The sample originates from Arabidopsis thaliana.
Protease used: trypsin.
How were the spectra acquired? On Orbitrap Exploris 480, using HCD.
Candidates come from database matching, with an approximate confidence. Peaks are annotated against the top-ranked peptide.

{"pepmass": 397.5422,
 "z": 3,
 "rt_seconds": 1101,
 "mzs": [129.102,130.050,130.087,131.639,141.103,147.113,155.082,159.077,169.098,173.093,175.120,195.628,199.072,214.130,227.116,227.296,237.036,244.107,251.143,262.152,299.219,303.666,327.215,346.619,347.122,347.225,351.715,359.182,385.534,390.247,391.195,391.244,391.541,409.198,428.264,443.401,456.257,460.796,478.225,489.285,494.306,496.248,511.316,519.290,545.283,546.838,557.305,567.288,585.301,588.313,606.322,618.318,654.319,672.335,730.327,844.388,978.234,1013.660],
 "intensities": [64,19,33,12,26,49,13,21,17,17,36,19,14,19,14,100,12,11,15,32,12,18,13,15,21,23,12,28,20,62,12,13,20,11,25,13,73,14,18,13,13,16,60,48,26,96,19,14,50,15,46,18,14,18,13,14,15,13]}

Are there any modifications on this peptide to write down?
No, none.

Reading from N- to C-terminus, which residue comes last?
K, lysine.

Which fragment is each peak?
{"456.257": "b4", "129.102": "y1-H2O", "390.247": "y3", "585.301": "b5", "147.113": "y1", "519.290": "y4", "606.322": "y5", "130.087": "y1-NH3", "359.182": "y6-H2O^2", "428.264": "a4", "391.541": "precursor-H2O^3", "557.305": "a5", "214.130": "b2", "195.628": "y3^2", "672.335": "b6", "303.666": "y5^2", "251.143": "y4-H2O^2", "588.313": "y5-H2O", "654.319": "b6-H2O", "327.215": "b3", "299.219": "a3"}

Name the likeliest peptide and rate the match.
GRLEESESRK, 99%

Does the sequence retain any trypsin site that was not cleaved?
2, after R2 and R9.

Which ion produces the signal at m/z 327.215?
Ion: b3. m/z: 327.215. Corresponds to the first 3 residues (GRL), charge 1+.

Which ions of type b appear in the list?
b2, b3, b4, b5 and b6.

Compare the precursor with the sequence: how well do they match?
Theoretical m/z = 397.5423, thus error = -0.3 ppm.